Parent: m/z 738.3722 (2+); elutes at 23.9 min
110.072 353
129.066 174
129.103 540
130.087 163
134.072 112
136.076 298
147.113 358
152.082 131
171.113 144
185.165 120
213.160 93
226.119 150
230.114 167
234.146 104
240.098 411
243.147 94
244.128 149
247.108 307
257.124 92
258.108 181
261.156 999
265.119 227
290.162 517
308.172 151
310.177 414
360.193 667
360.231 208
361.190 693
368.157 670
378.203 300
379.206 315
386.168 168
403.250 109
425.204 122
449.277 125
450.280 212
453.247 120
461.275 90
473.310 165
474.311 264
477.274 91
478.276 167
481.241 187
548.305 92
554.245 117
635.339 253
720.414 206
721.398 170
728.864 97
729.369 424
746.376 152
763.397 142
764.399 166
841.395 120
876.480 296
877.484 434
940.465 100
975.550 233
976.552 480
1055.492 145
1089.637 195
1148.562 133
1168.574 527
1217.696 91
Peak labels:
ion	m/z
y1 +K	147.113
y2 +Y	310.177
y3 +D	425.204
y4 +E	554.245
y7 +TSV	841.395
y8 +V	940.465
y9 +D	1055.492
y10 +L	1168.574
b2 +(+42.01)-HK	308.172
y1-H2O	129.103
y1-NH3	130.087
b2-H2O	290.162
b3-H2O	403.250
b6-NH3++	360.193
b10-H2O	1148.562
a1	152.082
precursor-H2O++	729.369
Imm-H	110.072
Imm-Y	136.076
Likeliest peptide: (+42.01)-HKLDVTSVEDYK
Confidence in the match: 0.90
Modified residues: acetylation on the N-terminus | Chemical formula: C65H102N16O23 | Precursor mass error: -0.4 ppm | Share of listed intensity explained: 34% | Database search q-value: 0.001 | Protein: T-complex protein 1 subunit epsilon (CCT5, P48643) | Location: 264-275 | Protein's organism: Homo sapiens | Neutral mass: 1474.730 Da | Order not shown by the fragments: H1-K2, T6-V8

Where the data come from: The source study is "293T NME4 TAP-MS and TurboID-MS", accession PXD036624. The sample comes from Homo sapiens. Sample details: strain: HEK293T; material: cells; treatment: bait: NME4. Protease used: trypsin. Mass spectrometer Q Exactive HF, fragmentation HCD.